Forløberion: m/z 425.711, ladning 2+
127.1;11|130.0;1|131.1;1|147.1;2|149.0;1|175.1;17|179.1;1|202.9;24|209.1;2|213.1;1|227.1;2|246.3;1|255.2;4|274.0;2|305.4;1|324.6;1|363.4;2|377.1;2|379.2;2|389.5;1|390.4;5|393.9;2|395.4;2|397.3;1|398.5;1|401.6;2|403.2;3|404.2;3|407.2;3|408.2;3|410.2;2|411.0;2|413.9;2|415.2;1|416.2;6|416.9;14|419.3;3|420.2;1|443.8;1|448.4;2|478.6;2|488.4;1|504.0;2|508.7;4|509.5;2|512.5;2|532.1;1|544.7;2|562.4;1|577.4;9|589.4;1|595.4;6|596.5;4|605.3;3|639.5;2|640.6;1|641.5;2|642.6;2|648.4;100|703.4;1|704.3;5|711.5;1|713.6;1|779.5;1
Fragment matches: y6 = 648.4 | b2 = 202.9 | a2 = 175.1 | p-H2O 2+ = 416.9 | y5 = 577.4 | y7 2+ = 390.4 | b7 = 704.3 | b6 = 605.3 | b4 = 403.2 | y4 = 448.4 | y1 = 147.1 | b3 = 274.0 | y3 = 377.1
Candidate peptides:
1) AMAEAMVK (secure, 99%)
PTMs: none | Theoretical neutral mass: 849.4088 Da | Explained intensity: 63% | Protein match: Methionyl-tRNA formyltransferase (fmt, Q1MM78) | Species: Rhizobium johnstonii | Residues whose order the peaks leave open: none

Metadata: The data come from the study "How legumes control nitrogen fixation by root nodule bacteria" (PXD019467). The sample material stems from Rhizobium johnstonii 3841. The sample: strain: 3841; material: bacterial cells (nodule bacteroids mixed with free-living cells); mix: unlabelled pea nodule bacteroids vs 15N-labelled free-living cells (AMS with succinate). Protein digestion was performed with trypsin. The measurements used LTQ Orbitrap as the mass spectrometer and CID for fragmentation. Low-resolution MS/MS; allow 0.5 m/z on fragment masses.